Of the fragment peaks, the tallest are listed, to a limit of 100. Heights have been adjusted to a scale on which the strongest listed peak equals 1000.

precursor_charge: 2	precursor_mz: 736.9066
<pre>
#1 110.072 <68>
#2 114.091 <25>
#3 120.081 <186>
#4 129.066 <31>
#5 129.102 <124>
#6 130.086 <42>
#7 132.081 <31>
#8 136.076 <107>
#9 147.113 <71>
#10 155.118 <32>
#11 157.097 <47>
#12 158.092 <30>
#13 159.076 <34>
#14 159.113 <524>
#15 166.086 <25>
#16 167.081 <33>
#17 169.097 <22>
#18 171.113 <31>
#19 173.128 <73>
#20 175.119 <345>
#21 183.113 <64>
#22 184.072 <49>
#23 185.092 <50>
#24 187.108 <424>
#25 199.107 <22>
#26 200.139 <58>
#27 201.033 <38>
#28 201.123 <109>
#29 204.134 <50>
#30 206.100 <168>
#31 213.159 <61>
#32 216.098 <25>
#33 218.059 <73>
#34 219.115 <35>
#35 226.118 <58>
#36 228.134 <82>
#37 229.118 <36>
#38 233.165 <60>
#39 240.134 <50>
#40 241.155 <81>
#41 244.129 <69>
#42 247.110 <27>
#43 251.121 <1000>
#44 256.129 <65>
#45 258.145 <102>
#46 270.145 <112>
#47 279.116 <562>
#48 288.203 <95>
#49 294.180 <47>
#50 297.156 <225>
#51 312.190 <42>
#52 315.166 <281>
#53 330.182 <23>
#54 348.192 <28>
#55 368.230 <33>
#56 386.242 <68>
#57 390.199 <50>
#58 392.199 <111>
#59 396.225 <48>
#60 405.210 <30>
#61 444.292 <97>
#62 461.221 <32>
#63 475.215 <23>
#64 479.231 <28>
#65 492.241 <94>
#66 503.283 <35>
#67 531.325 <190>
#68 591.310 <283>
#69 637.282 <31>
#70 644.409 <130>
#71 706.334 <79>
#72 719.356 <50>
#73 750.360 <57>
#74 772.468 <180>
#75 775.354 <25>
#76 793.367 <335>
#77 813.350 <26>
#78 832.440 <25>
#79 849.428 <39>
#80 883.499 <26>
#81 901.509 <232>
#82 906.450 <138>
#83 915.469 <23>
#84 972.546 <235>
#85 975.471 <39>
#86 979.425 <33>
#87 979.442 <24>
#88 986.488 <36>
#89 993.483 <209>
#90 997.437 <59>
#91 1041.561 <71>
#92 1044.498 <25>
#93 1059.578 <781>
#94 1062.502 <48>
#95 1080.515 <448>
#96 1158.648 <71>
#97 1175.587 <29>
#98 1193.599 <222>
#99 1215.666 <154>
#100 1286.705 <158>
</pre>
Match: SVAGVSAEQLSGVLR
Estimated probability: 0.99
Elemental formula: C62H109N19O22
Error: -0.5 ppm
Matched intensity: 41%
Backbone bonds with an ion: 12 of 14
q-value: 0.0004
Protein match: Intermembrane lipid transfer protein VPS13B isoform X1 (LOC118268317, A0A9R0F2I5)
Residues: 2301-2315
Residues whose order the peaks leave open: S1-V2, G12-V13
Peak annotations:
y1-NH3: 158.092
a2: 159.113
b2-H2O: 169.097
y1: 175.119
b2: 187.108
internal GVS-H2O: 226.118
internal VAG: 228.134
b3-H2O: 240.134
internal GVS: 244.129
b3: 258.145
y2: 288.203
b4-H2O: 297.156
b4: 315.166
b5-H2O: 396.225
y4: 444.292
y5: 531.325
y6: 644.409
y7: 772.468
y8-H2O: 883.499
y8: 901.509
y9: 972.546
y10-H2O: 1041.561
y10: 1059.578
y11: 1158.648
y12: 1215.666
y13: 1286.705

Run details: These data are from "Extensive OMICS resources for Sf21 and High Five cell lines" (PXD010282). The study covers Spodoptera frugiperda and Trichoplusia ni. Sample details: strain: Sf21; material: cells; extract: tryptic peptides, high pH reversed-phase prefractionated; method: MaxQuant Andromeda peak list, HCD FTMS. The protein sample was treated with trypsin for digestion. Fragments with a clear isotope pattern were recalculated as singly charged ions.